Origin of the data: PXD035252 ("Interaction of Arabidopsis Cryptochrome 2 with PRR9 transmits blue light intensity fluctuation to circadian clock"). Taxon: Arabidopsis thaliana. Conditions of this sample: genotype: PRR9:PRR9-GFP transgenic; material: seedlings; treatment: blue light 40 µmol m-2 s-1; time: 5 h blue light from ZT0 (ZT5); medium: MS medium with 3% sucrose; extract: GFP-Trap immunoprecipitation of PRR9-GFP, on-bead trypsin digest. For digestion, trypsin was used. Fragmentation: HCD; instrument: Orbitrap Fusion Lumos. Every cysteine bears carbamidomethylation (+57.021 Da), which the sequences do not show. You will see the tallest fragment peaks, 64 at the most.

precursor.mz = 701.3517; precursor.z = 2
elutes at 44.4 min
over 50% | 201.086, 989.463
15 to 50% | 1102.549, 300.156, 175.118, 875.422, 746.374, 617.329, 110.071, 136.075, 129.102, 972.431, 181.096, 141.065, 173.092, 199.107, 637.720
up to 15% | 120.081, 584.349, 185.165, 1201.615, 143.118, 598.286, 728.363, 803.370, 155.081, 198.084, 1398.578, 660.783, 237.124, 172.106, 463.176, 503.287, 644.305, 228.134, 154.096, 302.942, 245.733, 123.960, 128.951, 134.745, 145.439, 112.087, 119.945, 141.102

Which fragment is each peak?
201.09 b2+, 989.46 y8+, 1102.55 y9+, 300.16 b3+, 175.12 y1+, 875.42 y7+, 746.37 y6+, 617.33 y5+, 972.43 y8-NH3+, 173.09 a2+, 1201.62 y10+, 728.36 y6-H2O+, 503.29 y4+, 228.13 LN internal, 112.09 Imm-R-NH3

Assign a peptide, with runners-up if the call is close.
AEVLNEENTNLR 0.99

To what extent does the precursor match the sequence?
The calculated m/z comes out at 701.3521, for an error of -0.5 ppm.

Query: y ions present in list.
y1, y4, y5, y6, y7, y8, y9 and y10.

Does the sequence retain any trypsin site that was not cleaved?
No site was missed.

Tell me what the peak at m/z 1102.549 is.
m/z 1102.549 is y9+: the last 9 residues (LNEENTNLR), charge 1+.